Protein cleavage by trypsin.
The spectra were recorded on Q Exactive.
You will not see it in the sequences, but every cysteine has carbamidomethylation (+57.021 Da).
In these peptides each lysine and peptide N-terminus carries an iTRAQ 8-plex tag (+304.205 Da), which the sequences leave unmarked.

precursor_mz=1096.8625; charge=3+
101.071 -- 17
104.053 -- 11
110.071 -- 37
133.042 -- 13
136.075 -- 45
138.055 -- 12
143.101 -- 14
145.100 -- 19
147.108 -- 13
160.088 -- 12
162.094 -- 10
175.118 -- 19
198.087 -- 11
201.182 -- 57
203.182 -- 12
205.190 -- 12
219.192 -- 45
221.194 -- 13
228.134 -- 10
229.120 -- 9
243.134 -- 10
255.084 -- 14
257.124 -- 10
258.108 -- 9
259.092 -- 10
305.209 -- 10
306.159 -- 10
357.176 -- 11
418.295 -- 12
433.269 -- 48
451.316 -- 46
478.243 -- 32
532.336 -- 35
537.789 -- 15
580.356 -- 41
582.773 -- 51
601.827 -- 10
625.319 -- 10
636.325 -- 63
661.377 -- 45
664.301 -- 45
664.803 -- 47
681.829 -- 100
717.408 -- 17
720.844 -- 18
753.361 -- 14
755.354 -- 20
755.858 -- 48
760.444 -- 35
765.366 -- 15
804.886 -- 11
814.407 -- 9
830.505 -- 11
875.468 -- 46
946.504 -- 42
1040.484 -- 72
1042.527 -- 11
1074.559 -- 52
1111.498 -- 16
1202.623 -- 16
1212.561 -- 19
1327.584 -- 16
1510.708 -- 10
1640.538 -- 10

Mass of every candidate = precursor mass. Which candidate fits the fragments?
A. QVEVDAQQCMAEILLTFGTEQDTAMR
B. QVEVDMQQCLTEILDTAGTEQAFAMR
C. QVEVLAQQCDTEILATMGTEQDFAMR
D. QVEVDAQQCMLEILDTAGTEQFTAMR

D, namely QVEVDAQQCMLEILDTAGTEQFTAMR.

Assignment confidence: 0.99
Fragment matches: 1040.484: y9 | 1074.559: b7 | 433.269: b1 | 664.803: y12++ iso1 | 875.468: b5 | 661.377: b3 | 664.301: y12++ | 946.504: b6 | 532.336: b2 | 760.444: b4 | 478.243: y4 | 175.118: y1 | 1212.561: y11 | 720.844: y13++ | 101.071: Imm-Q | 1202.623: b8 | 1327.584: y12 | 1111.498: y10 | 753.361: y6 | 133.042: Imm-C(cam) | 104.053: Imm-M | 306.159: y2 | 625.319: y5 | 305.209: cleaved tag